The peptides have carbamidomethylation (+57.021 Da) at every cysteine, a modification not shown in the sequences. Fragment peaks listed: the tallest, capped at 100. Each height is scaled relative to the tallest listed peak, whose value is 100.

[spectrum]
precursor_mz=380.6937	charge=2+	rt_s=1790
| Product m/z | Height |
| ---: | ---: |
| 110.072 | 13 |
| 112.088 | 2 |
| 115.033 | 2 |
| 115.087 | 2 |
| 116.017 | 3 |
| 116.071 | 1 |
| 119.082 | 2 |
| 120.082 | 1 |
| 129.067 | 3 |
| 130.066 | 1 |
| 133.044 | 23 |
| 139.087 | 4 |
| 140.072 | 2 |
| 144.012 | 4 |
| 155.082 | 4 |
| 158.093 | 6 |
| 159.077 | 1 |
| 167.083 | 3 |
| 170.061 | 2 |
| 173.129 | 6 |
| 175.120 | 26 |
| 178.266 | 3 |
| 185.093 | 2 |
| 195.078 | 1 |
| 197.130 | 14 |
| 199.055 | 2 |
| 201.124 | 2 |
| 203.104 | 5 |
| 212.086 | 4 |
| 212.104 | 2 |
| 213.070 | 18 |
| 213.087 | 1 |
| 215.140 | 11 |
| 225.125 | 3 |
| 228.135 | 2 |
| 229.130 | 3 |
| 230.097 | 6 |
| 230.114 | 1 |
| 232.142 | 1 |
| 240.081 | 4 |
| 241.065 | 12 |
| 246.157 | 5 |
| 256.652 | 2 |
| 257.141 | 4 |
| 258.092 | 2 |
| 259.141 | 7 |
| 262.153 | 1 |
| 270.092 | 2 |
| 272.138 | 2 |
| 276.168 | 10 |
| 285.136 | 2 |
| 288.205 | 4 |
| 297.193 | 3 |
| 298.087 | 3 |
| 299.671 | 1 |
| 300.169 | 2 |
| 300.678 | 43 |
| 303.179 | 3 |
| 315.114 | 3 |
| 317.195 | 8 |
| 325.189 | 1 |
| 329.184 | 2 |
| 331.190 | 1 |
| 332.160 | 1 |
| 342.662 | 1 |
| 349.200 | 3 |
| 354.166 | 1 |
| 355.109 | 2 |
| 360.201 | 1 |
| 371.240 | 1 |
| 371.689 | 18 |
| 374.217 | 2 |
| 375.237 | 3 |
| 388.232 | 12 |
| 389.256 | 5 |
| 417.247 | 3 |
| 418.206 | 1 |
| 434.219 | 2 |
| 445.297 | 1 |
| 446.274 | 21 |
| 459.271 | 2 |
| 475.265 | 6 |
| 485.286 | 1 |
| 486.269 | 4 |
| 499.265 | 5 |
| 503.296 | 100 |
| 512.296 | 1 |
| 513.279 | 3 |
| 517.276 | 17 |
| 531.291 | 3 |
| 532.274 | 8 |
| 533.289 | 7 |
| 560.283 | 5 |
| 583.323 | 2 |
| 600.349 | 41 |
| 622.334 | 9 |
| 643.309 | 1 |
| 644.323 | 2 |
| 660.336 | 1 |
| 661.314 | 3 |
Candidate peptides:
* CPGGITR	99%
Molecular formula: C30H53N11O10S | Calculated mass: 759.3698 Da | Precursor mass error: +4.1 ppm | Explained intensity: 58% | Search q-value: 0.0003 | From protein: GMP synthase [glutamine-hydrolyzing] (guaA, Q2KDG7) | Protein's organism: Rhizobium etli | Precursor neutral mass: 759.373 Da
Ion assignments:
m/z 175.120: y1
m/z 276.168: y2
m/z 389.256: y3
m/z 446.274: y4
m/z 503.296: y5
m/z 600.349: y6
m/z 300.678: y6++
m/z 258.092: b2
m/z 315.114: b3
m/z 158.093: y1-NH3
m/z 259.141: y2-NH3
m/z 371.240: y3-H2O
m/z 485.286: y5-H2O
m/z 486.269: y5-NH3
m/z 583.323: y6-NH3
m/z 240.081: b2-H2O
m/z 133.044: a1
m/z 230.097: a2
m/z 371.689: precursor-H2O++
m/z 155.082: int(PG)
m/z 197.130: int(IT-H2O)
m/z 212.104: int(PGG)
m/z 215.140: int(IT)
m/z 228.135: int(GGI)
m/z 325.189: int(PGGI)
m/z 329.184: int(GGIT)
m/z 112.088: immonium R-NH3

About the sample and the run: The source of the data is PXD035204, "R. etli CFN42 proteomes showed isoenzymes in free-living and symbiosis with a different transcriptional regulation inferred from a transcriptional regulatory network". Sample origin: Rhizobium etli CFN 42. Sample details: strain: CFN42; material: bacteroids from root nodules; setting: symbiosis with Phaseolus vulgaris; time: 18 days post-inoculation. Digestion enzyme: trypsin. Which instrument and fragmentation? LTQ and HCD.